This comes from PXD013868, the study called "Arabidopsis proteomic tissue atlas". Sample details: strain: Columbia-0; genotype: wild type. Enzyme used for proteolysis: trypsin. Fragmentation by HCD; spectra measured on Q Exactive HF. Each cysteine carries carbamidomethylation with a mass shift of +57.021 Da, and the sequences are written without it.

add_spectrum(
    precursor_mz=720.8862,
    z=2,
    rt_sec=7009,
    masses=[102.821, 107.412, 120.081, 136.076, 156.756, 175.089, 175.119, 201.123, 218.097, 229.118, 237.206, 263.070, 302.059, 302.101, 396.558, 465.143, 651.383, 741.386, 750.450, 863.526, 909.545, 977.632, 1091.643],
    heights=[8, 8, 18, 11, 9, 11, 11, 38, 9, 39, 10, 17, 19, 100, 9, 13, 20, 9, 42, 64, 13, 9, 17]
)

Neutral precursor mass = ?
Evaluating 2 × (m/z − 1.00728) gives 1439.758 Da.

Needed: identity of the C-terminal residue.
Residue: arginine (R).

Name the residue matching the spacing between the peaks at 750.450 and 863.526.
Gap 113.076: leucine or isoleucine (L/I), residue mass 113.084.

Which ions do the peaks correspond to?
- 175.119: y(1)
- 651.383: y(5)
- 750.450: y(6)
- 863.526: y(7)
- 1091.643: y(9)
- 465.143: b(4)
- 175.089: a(2)
- 136.076: imm(Y)

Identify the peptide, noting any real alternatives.
AMM[Oxidation]DILVSLIYR - good or AM[Oxidation]MDILVSLIYR - speculative
The fragments leave the site open.